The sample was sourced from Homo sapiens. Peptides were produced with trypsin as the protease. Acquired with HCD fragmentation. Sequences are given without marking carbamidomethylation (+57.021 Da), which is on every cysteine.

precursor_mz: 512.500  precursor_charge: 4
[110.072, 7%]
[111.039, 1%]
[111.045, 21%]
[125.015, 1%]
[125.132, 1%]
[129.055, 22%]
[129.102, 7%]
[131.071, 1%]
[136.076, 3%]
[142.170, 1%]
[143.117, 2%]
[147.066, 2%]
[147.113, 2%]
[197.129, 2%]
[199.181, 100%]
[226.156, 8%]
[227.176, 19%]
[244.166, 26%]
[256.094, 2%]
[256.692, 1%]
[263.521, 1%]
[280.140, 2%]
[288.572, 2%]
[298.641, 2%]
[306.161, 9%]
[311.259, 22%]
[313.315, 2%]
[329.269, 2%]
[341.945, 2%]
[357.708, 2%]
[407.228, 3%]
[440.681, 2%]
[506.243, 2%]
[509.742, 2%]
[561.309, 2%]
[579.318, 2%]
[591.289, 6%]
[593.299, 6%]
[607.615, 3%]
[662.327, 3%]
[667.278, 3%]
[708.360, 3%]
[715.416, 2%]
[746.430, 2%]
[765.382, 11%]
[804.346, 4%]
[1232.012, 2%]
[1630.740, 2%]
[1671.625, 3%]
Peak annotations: imm H at 110.072, y1-H2O at 129.102, imm Y at 136.076, y1 at 147.113, a2 at 199.181, y2-H2O at 226.156, b2 at 227.176, y2 at 244.166, y3 at 407.228, y5-H2O at 561.309, y5 at 579.318, y17^3+ at 607.615, y6 at 708.360, y7 at 765.382
Assignment: LLGSESTRGEDHGQ(+0.98)ATYPK
P(correct): 0.90
Lower-ranked matches: nothing close
Theoretical neutral mass: 2045.9654 Da | Share of listed intensity explained: 58% | Bonds covered: 7 of 18 | Species: Homo sapiens | Stretches of unproven order: G3-H12, A15-T16